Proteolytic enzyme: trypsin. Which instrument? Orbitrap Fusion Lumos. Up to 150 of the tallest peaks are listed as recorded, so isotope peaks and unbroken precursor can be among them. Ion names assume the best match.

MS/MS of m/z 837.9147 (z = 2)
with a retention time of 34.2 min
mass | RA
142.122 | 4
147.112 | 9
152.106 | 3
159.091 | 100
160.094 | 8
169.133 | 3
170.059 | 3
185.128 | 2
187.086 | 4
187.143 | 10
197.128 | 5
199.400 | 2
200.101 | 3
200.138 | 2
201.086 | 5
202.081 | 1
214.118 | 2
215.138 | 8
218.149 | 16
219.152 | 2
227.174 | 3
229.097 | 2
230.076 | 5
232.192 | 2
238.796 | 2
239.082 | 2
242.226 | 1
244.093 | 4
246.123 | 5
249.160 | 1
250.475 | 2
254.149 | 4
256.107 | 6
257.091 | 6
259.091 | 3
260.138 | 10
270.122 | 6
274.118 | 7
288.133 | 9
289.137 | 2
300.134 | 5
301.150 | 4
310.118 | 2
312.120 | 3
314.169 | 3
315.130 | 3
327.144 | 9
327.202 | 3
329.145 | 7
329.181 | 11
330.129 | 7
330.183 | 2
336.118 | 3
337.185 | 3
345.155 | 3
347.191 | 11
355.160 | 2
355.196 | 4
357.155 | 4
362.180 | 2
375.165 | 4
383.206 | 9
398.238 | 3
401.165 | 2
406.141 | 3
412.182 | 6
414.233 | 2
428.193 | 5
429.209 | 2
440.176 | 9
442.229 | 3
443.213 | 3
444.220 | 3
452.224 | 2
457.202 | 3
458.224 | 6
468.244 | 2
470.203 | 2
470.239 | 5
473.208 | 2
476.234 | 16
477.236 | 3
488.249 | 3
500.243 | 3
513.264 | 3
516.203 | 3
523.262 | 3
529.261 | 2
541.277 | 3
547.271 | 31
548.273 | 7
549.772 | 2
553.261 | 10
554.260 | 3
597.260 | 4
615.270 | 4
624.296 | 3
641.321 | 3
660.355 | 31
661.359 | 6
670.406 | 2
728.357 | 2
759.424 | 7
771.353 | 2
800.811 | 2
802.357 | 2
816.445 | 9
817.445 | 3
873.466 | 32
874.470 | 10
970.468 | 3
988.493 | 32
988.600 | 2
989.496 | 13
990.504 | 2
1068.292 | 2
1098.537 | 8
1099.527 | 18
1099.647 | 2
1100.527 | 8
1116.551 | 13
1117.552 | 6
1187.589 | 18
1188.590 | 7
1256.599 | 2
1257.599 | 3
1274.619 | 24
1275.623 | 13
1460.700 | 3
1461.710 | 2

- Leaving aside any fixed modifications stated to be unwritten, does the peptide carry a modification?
  No, there is none to report.

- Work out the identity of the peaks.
  147.11 y1; 218.15 y2; 347.19 y3; 476.23 y4; 547.27 y5; 660.36 y6; 759.42 y7; 816.45 y8; 873.47 y9; 988.49 y10; 1116.55 y11; 1187.59 y12; 1274.62 y13; 1460.70 y14; 215.14 b2; 488.25 b4; 200.14 y2-H2O; 329.18 y3-H2O; 458.22 y4-H2O; 529.26 y5-H2O; 1098.54 y11-H2O; 1099.53 y11-NH3; 549.77 y11-H2O^2; 1256.60 y13-H2O; 1257.60 y13-NH3; 197.13 b2-H2O; 383.21 b3-H2O; 470.24 b4-H2O; 541.28 b5-H2O; 187.14 a2; 185.13 int LA; 200.10 int AQ; 201.09 int AE; 214.12 int GGV; 230.08 int DGG; 244.09 int QD; 246.12 int WS-CO; 256.11 int WS-H2O; 259.09 int EE; 260.14 int TW-CO; 270.12 int TW-H2O; 274.12 int WS; 288.13 int TW; 312.12 int AEE-H2O; 314.17 int LAE; 315.13 int AQD; 327.14 int WSA-H2O; 327.20 int GGVL; 329.15 int DGGV; 330.13 int AEE; 345.16 int WSA; 357.16 int TWS-H2O; 375.17 int TWS; 401.17 int AEEA; 443.21 int LAEE; 159.09 imm W; 160.09 imm W+i; 219.15 y2+i; 289.14 int TW+i; 330.18 y3-H2O+i; 477.24 y4+i; 548.27 y5+i; 661.36 y6+i; 817.45 y8+i; 874.47 y9+i; 989.50 y10+i; 990.50 y10+2i; 1100.53 y11-NH3+i; 1117.55 y11+i; 1188.59 y12+i; 1275.62 y13+i; 1461.71 y14+i

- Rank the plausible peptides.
  LTWSAQDGGVLAEEAK - confident, 99%

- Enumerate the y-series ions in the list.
  y1, y2, y3, y4, y5, y6, y7, y8, y9, y10, y11, y12, y13 and y14.

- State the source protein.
  GldC (gldC, A5FIY5), residues 24 to 39.

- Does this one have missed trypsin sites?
  Missed cleavages: none.

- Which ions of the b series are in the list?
  b2 and b4.